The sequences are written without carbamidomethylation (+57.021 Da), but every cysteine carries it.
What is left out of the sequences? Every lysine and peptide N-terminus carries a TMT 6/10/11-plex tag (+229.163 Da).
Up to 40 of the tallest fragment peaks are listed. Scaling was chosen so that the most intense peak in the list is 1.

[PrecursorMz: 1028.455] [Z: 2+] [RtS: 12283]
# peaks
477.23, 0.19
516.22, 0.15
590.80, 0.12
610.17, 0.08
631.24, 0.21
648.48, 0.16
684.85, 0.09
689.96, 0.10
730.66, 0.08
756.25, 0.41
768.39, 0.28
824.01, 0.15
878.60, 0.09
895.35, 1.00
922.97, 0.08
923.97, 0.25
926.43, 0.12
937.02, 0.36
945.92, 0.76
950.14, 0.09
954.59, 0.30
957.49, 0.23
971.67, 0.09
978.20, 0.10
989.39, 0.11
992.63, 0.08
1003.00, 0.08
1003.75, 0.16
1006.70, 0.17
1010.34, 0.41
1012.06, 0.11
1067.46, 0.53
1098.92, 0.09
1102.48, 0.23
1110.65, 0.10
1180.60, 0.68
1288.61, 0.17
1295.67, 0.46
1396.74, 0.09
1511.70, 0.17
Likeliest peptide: GNDDHWIIDTDYDTF 0.99
Cleavages seen: 11 of 14
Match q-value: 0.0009
Protein match: Retinol-binding protein 4 (Rbp4, P04916)
Organism: Rattus norvegicus
Measured neutral mass: 2054.895 Da
Stretches of unproven order: G1-D3, Y12-D13
Peak assignments: y(8)+ = 989.39; y(9)+ +I = 1102.48; y(10)+ +W = 1288.61; b(3)+ +GND = 516.22; b(4)+ +D = 631.24; b(5)+ +H = 768.39; b(6)+ +W = 954.59; b(7)+ +I = 1067.46; b(8)+ +I = 1180.60; b(8)++ = 590.80; b(9)+ +D = 1295.67; b(9)++ = 648.48; b(10)+ +T = 1396.74; b(11)+ +D = 1511.70; b(11)++ = 756.25; b(13)++ +YD = 895.35; b(14)++ +T = 945.92; a(6)+ = 926.43

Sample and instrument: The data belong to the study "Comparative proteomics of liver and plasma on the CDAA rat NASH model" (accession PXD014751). Derived from Rattus norvegicus. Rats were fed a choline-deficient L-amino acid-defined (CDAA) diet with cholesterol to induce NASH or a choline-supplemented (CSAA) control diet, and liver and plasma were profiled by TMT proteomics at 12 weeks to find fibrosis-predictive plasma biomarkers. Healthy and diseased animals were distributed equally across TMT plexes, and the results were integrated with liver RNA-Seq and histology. The sample: strain: Han Wistar (RjHan:WI); time: 12 weeks on diet; diet: CDAA and CSAA animals mixed in one TMT plex. Digestion protease: trypsin. The measurements used Orbitrap Fusion Lumos as the mass spectrometer and CID for fragmentation. Fragment tolerance: 0.5 m/z.